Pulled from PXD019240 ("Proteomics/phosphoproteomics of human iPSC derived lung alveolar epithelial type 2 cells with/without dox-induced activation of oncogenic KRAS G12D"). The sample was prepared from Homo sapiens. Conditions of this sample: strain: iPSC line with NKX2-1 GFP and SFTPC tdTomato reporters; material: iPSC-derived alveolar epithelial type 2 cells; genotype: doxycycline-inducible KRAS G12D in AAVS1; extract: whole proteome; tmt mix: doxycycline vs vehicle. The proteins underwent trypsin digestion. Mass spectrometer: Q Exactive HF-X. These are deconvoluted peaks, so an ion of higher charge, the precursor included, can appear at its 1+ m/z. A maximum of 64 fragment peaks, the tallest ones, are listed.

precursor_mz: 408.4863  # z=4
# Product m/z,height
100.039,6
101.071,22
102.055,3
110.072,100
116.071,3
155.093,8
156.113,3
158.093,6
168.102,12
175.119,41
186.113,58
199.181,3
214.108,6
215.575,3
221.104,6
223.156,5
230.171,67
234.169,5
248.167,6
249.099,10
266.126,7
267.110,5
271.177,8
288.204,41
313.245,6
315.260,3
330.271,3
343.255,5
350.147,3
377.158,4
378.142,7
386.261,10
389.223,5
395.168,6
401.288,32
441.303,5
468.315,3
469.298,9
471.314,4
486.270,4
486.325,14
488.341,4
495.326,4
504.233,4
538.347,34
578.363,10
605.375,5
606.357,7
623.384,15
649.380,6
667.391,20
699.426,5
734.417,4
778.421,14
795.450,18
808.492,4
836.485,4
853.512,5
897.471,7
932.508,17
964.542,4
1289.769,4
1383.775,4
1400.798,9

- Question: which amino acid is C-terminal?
  R = arginine.

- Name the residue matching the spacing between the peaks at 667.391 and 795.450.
  The separation is 128.059, consistent with glutamine (Q) at residue mass 128.059.

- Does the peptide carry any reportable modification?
  Yes, as follows: a TMT 6/10/11-plex tag on the N-terminus and succinylation on K3.

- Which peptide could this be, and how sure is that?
  [TMT6plex]-IQK[Succinyl]HQEHILR
Match confidence: 90%
Next best: none in contention

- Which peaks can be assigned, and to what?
  - Q immonium, 101.071
- E immonium, 102.055
- H immonium, 110.072
- y1-NH3, 158.093
- y1, 175.119
- cleaved tag, 230.171
- int(EH-H2O), 249.099
- int(HQ), 266.126
- int(EH), 267.110
- y2-NH3, 271.177
- y2, 288.204
- a1, 315.260
- b1, 343.255
- int(HQE-H2O), 377.158
- y6-H2O^2, 389.223
- int(HQE), 395.168
- y3, 401.288
- b2, 471.314
- y4, 538.347
- y5-H2O, 649.380
- y5, 667.391
- b3, 699.426
- y6-NH3, 778.421
- y6, 795.450
- a4, 808.492
- b4, 836.485
- y7, 932.508
- b5, 964.542

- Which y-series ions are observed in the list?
  y1, y2, y3, y4, y5, y6 and y7.

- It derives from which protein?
  Transcription intermediary factor 1-beta (TRIM28, Q13263), residues 338 to 347.

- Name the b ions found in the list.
  b1, b2, b3, b4 and b5.